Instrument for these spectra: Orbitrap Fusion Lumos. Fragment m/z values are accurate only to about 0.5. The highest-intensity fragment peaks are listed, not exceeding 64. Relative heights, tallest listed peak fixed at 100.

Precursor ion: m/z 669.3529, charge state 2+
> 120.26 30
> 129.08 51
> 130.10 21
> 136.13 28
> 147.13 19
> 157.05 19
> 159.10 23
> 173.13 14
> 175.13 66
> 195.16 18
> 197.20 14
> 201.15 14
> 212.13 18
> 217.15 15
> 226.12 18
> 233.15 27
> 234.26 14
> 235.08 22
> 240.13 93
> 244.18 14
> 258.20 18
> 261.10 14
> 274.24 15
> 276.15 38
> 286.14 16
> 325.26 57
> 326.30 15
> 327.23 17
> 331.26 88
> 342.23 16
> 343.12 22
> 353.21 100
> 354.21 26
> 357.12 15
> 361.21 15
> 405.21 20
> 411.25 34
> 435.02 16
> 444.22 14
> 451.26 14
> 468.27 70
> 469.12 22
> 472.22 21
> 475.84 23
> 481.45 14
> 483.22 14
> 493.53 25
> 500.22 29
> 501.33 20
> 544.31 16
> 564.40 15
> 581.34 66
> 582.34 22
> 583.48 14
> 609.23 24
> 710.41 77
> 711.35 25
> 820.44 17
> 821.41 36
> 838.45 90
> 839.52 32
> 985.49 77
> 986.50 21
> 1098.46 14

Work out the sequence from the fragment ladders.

Neutral mass 1336.691 Da (precursor m/z 669.3529, 2+).

Series: y; read from: C-terminus; start: water plus a proton (19.018):
y1 175.13: +156.11 = R
y2 274.24: +99.11 = V
y3 331.26: +57.02 = G
y4 468.27: +137.01 = H
y5 581.34: +113.07 = L/I
y6 710.41: +129.07 = E
y7 838.45: +128.04 = K/Q
y8 985.49: +147.04 = F
y9 1098.46: +112.97 = L/I
How far from the last y ion to MH+? 239.24 = residues not identified by this step

Stepping through the b ions from the N-terminus, beginning from a proton (1.007):
b 240.13: +239.12 = residues not identified by this step
b 353.21: +113.08 = L/I
b 500.22: +147.01 = F

Result: [239.12]LF(K/Q)ELHGVR, incomplete where a mass is shown. Read L as L or I.

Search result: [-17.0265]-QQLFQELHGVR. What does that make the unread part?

239.12 = [-17.0265]-QQ (calculated 239.091)
Total: 1336.689 Da calculated, 1336.691 Da from the precursor.

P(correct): 99%
Fragment ions:
120.26 → F immonium
175.13 → y1
212.13 → a2
240.13 → b2
274.24 → y2
325.26 → a3
331.26 → y3
353.21 → b3
354.21 → b3 13C
451.26 → y4-17
468.27 → y4
469.12 → y4 13C
472.22 → a4
483.22 → b4-17
493.53 → y8^2
500.22 → b4
581.34 → y5
582.34 → y5 13C
710.41 → y6
711.35 → y6 13C
820.44 → y7-18
821.41 → y7-17
838.45 → y7
839.52 → y7 13C
985.49 → y8
986.50 → y8 13C
1098.46 → y9